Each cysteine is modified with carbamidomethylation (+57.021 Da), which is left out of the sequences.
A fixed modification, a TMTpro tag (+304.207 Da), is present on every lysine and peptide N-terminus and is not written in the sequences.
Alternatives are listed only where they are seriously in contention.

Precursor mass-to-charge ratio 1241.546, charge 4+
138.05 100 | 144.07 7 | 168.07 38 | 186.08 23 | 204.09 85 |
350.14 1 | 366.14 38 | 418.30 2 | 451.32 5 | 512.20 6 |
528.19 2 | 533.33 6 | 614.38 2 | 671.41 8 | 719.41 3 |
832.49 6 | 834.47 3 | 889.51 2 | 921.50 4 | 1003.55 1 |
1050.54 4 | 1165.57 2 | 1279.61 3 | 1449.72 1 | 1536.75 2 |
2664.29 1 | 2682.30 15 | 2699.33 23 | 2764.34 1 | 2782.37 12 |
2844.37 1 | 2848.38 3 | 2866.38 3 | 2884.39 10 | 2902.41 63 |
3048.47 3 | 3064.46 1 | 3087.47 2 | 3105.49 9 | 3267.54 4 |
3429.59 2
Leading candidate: LDWLGNCSGLNDESYGYK with an N-glycan of about 2264 Da, composition not settled [strong]
Precursor neutral mass: 4962.155 Da
Marked peaks:
| m/z | ion |
|---|---|
| 138.05 | oxonium HexNAc fragment |
| 204.09 | oxonium HexNAc |
| 2902.41 | Y1 |
| 168.07 | oxonium HexNAc-2H2O |
| 366.14 | oxonium HexHexNAc |
| 186.08 | oxonium HexNAc-H2O |
| 2699.33 | Y0 |
| 3105.49 | Y2 |
| 671.41 | y3 |
| 144.07 | oxonium HexNAc fragment |
| 512.20 | oxonium HexHexNAcFuc |
| 533.33 | b2 |
| 832.49 | b4 |
| 451.32 | y1 |
| 3267.54 | Y3 |
| 921.50 | y5 |
| 1050.54 | y6 |
| 834.47 | y4 |
| 719.41 | b3 |
| 3048.47 | Y1+Fuc |
| 1279.61 | y8 |
| 614.38 | y2 |
| 1165.57 | y7 |
| 418.30 | b1 |
| 528.19 | oxonium Hex2HexNAc |
| 3429.59 | Y4 |
| 889.51 | b5 |
| 1536.75 | y11 |
| 1449.72 | y10 |
| 1003.55 | b6 |

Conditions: The sample was taken from Rattus norvegicus. Sample details: material: hippocampus; time: aged (70 weeks old at start); tmt mix: ethanol gavage and water gavage rats; fraction: 3. The protease used was trypsin. Instrument of acquisition: Q Exactive HF.